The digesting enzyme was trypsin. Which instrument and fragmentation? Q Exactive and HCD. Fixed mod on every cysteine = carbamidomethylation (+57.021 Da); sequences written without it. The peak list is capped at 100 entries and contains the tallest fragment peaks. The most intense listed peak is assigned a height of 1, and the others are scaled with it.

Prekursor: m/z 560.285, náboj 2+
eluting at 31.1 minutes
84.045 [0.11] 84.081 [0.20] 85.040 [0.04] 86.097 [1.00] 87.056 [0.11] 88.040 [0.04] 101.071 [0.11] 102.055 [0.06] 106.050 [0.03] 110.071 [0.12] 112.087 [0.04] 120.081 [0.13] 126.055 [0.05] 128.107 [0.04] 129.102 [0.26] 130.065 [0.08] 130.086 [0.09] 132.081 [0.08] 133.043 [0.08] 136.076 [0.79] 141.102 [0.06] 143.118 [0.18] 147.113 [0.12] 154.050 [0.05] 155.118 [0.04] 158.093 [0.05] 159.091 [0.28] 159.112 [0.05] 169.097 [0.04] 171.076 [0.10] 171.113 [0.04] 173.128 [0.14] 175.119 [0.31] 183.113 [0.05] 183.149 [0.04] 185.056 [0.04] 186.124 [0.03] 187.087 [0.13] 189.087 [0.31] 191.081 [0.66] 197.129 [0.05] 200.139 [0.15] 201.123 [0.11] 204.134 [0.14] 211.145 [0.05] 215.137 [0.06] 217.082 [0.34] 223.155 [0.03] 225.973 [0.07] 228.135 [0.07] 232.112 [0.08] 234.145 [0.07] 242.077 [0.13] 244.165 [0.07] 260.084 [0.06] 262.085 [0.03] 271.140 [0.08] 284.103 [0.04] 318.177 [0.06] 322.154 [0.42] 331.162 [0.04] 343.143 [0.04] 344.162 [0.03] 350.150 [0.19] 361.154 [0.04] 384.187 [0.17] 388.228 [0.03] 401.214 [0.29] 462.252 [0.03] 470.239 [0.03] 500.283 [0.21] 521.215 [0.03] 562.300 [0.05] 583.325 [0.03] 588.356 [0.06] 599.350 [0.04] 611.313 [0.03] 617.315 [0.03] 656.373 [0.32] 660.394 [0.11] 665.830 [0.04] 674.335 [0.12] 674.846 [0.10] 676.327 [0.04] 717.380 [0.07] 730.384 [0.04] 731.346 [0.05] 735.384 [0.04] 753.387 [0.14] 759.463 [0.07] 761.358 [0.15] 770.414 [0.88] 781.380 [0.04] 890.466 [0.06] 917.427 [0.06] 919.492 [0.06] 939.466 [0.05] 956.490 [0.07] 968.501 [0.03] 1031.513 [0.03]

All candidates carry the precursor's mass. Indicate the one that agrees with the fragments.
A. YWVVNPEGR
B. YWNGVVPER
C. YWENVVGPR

(B)

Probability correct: 99%
Peak identities: 84.045 imm. E-H2O, 87.056 imm. N, 102.055 imm. E, 112.087 imm. R-NH3, 136.076 imm. Y, 158.093 y1-NH3, 159.091 imm. W, 175.119 y1, 271.140 int NGV, 322.154 a2, 350.150 b2, 384.187 y3-NH3, 401.214 y3, 470.239 y8-NH3++, 500.283 y4, 521.215 b4, 599.350 y5, 656.373 y6, 753.387 y7-NH3, 770.414 y7, 939.466 y8-NH3, 956.490 y8